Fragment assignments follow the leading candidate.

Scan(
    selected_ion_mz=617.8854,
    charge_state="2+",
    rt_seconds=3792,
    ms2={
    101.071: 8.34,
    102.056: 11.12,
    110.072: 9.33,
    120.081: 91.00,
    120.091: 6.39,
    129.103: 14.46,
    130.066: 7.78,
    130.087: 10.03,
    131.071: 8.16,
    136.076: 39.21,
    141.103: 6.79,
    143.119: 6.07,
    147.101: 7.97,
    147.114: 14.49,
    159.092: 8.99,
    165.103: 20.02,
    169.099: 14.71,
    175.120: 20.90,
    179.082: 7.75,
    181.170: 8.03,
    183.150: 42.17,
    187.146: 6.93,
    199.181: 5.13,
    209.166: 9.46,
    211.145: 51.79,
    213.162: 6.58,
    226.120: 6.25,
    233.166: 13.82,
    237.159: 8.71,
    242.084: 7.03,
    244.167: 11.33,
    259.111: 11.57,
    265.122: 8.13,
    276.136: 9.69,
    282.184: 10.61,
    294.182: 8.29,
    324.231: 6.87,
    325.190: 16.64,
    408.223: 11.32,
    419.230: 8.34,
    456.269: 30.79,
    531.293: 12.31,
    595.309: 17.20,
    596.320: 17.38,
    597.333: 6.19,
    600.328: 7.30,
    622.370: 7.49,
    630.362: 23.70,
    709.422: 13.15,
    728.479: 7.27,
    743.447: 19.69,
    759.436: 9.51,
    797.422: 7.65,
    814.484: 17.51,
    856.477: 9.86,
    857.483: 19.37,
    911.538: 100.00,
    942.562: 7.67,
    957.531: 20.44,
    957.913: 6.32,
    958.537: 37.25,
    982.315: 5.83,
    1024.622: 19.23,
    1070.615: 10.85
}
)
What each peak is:
m/z 175.120: y1
m/z 531.293: y4
m/z 630.362: y5
m/z 743.447: y6
m/z 814.484: y7
m/z 911.538: y8
m/z 456.269: y8++
m/z 1024.622: y9
m/z 211.145: b2
m/z 324.231: b3
m/z 183.150: a2
m/z 282.184: int LPA
m/z 102.056: imm. E
Candidates: {"LPLPAIVEINR": "confident"}
Modified residues: none; Precursor error: +9.5 ppm; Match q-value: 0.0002; From protein: Glycerol-3-phosphate O-acyltransferase 2 (GPT2, P36148); Residues: 378-388; Neutral mass: 1233.756 Da; Residues whose order the peaks leave open: L1-P2, E8-N10

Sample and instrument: The sample is from Saccharomyces cerevisiae. The protein sample was treated with trypsin for digestion. Precursors were fragmented using HCD.